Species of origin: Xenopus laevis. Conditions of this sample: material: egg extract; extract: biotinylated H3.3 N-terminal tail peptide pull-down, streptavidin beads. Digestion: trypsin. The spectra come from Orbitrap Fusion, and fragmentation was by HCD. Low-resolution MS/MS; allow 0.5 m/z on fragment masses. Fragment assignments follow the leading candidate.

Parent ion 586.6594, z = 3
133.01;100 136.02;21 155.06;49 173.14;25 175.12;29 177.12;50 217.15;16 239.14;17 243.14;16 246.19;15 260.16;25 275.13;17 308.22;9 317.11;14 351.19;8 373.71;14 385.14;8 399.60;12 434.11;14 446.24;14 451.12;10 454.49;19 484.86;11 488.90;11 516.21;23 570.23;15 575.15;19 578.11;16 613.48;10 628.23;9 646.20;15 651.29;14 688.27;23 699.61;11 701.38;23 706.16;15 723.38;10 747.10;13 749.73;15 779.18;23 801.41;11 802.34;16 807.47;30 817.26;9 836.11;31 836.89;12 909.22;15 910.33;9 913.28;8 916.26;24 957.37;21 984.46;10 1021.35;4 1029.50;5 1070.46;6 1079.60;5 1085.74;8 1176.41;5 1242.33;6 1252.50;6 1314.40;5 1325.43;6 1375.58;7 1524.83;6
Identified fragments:
m/z 260.16: y2
m/z 317.11: y3
m/z 446.24: y4
m/z 575.15: y5
m/z 688.27: y6
m/z 801.41: y7
m/z 916.26: y8
m/z 1029.50: y9
m/z 699.61: y12²⁺
m/z 807.47: y14²⁺
m/z 836.11: y15²⁺
m/z 957.37: b9
m/z 1070.46: b10
m/z 243.14: y2-NH3
m/z 701.38: a7
m/z 749.73: b14²⁺ or y13²⁺
First choice: SGDTVRLIDLLEEGLK
Reliability: 99%
Elemental formula: C76H132N20O27; Calculated monoisotopic mass: 1756.9571 Da; Precursor error: -0.4 ppm; Neutral mass: 1756.956 Da